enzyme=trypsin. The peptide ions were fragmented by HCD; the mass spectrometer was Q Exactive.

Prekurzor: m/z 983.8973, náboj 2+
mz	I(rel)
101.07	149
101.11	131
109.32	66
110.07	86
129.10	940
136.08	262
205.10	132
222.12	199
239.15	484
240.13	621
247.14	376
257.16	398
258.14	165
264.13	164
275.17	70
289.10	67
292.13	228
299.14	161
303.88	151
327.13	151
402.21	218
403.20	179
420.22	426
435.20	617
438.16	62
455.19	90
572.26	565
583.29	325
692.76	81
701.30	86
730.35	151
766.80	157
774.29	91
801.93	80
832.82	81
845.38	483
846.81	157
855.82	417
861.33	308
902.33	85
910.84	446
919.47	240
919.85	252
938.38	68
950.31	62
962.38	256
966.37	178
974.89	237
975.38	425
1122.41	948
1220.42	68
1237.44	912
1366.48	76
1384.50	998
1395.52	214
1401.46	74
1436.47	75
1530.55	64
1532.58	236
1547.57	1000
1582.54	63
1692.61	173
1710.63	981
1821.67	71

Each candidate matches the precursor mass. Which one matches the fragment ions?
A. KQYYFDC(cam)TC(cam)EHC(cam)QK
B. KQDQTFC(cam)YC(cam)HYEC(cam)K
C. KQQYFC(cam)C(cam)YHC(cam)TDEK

A (KQYYFDC(cam)TC(cam)EHC(cam)QK). Counting the matched b and y ions gives 26 for A, 6 for B and 5 for C.

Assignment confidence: 99%
Matched peaks:
Imm-Q: 101.07
a1: 101.11
Imm-H: 110.07
y1-H2O: 129.10
Imm-Y: 136.08
b2-H2O: 239.15
b2-NH3: 240.13
b2: 257.16
y2-NH3: 258.14
QY-CO internal: 264.13
y2: 275.17
C(cam)Q internal: 289.10
QY internal: 292.13
YY-CO internal: 299.14
YY internal: 327.13
b3-H2O: 402.21
b3-NH3: 403.20
b3: 420.22
y3: 435.20
QYY internal: 455.19
y4: 572.26
b4: 583.29
y10^2+: 692.76
y5: 701.30
b5: 730.35
b11^2+: 766.80
y11^2+: 774.29
b6: 845.38
b12^2+: 846.81
y12^2+: 855.82
y6: 861.33
b13-NH3^2+: 902.33
b13^2+: 910.84
y13^2+: 919.85
y7: 962.38
precursor-H2O^2+: 974.89
precursor-NH3^2+: 975.38
y8: 1122.41
y9-NH3: 1220.42
y9: 1237.44
y10-H2O: 1366.48
y10: 1384.50
b10: 1395.52
y11-NH3: 1530.55
b11: 1532.58
y11: 1547.57
b12: 1692.61
y12: 1710.63
y13-NH3: 1821.67